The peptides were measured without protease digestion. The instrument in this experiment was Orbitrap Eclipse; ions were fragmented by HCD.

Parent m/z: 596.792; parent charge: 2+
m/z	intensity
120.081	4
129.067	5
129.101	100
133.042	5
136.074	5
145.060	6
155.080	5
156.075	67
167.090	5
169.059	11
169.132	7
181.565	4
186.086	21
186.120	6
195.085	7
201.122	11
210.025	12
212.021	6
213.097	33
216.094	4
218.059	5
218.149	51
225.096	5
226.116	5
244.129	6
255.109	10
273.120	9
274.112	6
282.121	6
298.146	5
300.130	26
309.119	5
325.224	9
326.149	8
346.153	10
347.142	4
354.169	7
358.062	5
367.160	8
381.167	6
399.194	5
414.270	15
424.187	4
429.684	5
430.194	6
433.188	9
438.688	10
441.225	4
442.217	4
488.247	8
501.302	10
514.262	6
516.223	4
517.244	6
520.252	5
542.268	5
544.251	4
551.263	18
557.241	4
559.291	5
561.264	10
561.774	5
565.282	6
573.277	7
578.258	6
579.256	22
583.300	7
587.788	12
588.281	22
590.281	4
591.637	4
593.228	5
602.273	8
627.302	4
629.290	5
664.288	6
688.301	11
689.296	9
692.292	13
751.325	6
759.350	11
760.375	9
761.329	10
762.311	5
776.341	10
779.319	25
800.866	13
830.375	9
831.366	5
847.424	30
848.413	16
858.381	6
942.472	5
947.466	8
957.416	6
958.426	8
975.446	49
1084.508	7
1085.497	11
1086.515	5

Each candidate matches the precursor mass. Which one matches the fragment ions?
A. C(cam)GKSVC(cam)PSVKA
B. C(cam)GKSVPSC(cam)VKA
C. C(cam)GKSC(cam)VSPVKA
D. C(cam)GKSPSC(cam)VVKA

The answer is C(cam)GKSC(cam)VSPVKA, option C. Totals of matched b and y ions: 9 for A, 7 for B, 12 for C and 7 for D.

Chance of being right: 99%
Peak labels: 218.15 y2 | 975.45 b9 | 847.42 y8 | 779.32 b7 | 588.28 precursor-NH3^2+ | 414.27 y4 | 692.29 b6 | 587.79 precursor-H2O^2+ | 201.12 y2-NH3 | 346.15 b3 | 501.30 y5 | 438.69 b8^2+ | 433.19 b4 | 325.22 int. PVK | 958.43 b9-NH3 | 957.42 b9-H2O | 664.29 a6 | 751.33 a7 | 133.04 a1 | 593.23 b5 | 1086.52 b10-NH3 | 429.68 b8-H2O^2+ | 218.06 b2